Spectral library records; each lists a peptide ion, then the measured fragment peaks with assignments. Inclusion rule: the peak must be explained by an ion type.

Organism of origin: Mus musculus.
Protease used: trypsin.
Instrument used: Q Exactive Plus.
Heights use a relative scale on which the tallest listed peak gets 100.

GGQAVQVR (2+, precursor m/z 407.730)
72.081  55 immonium V
84.045  25 immonium Q-NH3
87.056  25 a2
101.071  99 immonium Q
115.050  54 b2
158.092  8 y1-NH3
175.119  44 y1
186.087  10 GQ internal
215.114  11 a3
243.108  42 b3
251.161  9 y4++
274.187  21 y2
299.170  9 QAV internal
314.144  13 b4
385.219  11 y3-NH3
402.246  53 y3
501.313  84 y4
572.350  100 y5
683.382  14 y6-NH3
Estimated probability: 99%

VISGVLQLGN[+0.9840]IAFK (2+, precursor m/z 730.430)
120.081  24 immonium F
129.102  18 y1-H2O
130.086  9 y1-NH3
147.112  26 y1
183.113  7 IS-H2O internal
185.164  100 a2
201.122  18 IS internal
213.159  48 b2
242.150  16 LQ internal
244.129  36 SGV internal
294.180  24 y2
329.218  5 a4
339.201  8 b4-H2O
357.214  28 b4
365.218  31 y3
456.280  17 b5
478.300  52 y4
593.328  23 y5
650.350  52 y6
763.433  39 y7
874.465  23 y8-NH3
891.485  18 y8
1004.578  41 y9
1160.663  20 y11
1247.700  39 y12
Estimated probability: 99%

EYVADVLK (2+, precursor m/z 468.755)
72.081  100 immonium V
84.045  5 immonium E-H2O
84.081  8 immonium K-NH3
86.097  13 immonium L/I
102.055  6 a1
129.102  11 y1-H2O
130.086  8 y1-NH3
136.076  26 immonium Y
143.118  4 VA-CO internal
147.113  22 y1
171.113  5 VA internal
215.102  3 DV internal
242.185  3 y2-H2O
260.197  23 y2
265.118  31 a2
275.102  6 b2-H2O
286.139  32 VAD internal
293.113  5 b2
322.702  3 y6++
359.265  12 y3
374.170  9 b3-H2O
385.207  6 VADV internal
399.223  6 ADVL internal
474.292  17 y4
545.328  53 y5
560.233  2 b5-H2O
644.396  27 y6
Estimated probability: 99%

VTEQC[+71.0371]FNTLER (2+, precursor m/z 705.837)
101.071  17 immonium Q
102.055  20 immonium E
120.081  44 immonium F
173.128  46 a2
175.119  53 y1
183.112  42 b2-H2O
201.123  33 b2
231.097  12 TE internal
304.161  17 y2
312.155  23 b3-H2O
417.244  21 y3
518.291  18 y4
532.247  23 y8-H2O++
632.335  43 y5
779.401  64 y6
953.449  100 y7
1064.477  14 y8-NH3
1081.506  56 y8
1210.551  38 y9
Estimated probability: 90%